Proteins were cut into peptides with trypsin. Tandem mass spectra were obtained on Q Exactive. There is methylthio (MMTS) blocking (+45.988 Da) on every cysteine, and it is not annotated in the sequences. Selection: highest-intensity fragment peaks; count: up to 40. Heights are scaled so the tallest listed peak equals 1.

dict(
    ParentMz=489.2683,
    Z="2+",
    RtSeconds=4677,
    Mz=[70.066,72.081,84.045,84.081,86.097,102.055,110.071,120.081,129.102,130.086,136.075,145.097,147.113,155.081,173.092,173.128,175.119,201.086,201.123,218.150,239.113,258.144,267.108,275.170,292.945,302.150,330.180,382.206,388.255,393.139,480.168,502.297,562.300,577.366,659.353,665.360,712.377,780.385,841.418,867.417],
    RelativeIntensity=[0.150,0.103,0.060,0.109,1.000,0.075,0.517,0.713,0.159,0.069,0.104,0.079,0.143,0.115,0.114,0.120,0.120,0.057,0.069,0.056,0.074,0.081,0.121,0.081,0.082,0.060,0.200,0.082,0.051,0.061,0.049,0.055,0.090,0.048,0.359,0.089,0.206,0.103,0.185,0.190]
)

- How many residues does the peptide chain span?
  Peptide length = 9 residues.

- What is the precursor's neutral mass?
  By the relation M = (m/z − 1.00728) × 2, M is 976.522 Da.

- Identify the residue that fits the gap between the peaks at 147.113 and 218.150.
  The interval measures 71.037 and matches alanine (A), residue mass 71.037.

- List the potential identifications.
  EAAEFVLAK
Estimated confidence: 0.99

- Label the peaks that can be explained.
  147.113: y1 +K, 218.150: y2 +A, 577.366: y5 +FVL, 201.086: b2 +EA, 129.102: y1-H2O, 130.086: y1-NH3, 201.123: y2-NH3, 102.055: a1, 173.092: a2, 72.081: immonium V, 84.045: immonium E-H2O, 84.081: immonium K-NH3, 86.097: immonium L/I, 120.081: immonium F